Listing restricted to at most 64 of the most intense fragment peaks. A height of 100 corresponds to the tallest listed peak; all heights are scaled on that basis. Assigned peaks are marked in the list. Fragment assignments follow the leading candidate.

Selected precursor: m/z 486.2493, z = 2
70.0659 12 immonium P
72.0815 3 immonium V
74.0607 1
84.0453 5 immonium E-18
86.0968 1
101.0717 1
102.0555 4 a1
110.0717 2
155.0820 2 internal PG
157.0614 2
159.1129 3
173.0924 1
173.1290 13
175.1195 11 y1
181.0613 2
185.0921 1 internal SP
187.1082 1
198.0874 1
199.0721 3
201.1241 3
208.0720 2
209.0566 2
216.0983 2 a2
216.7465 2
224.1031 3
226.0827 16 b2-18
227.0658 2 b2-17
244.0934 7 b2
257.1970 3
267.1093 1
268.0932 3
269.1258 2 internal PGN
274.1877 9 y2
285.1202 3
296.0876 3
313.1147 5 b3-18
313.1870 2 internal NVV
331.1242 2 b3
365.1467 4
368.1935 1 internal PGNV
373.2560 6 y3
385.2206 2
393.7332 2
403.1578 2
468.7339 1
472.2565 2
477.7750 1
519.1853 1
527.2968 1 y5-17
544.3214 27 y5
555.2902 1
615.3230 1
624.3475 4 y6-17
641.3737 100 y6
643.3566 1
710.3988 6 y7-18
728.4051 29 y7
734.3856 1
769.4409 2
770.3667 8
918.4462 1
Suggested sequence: ENSPGNVVR
Certainty: confident, 99%
Chemical formula: C39H66N14O15; Precursor error: +0.9 ppm; Matched intensity: 75%; Bonds covered: 6 of 8; Organism: Homo sapiens; Observed mass: 970.484 Da; Order taken from the database: E1-N2, G5-N6

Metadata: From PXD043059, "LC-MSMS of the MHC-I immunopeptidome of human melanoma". The biological material was derived from Homo sapiens. Recorded for this sample: extract: MHC class I immunoprecipitated peptides. Prep note: protease digestion skipped. Mass spectrometer used: orbitrap.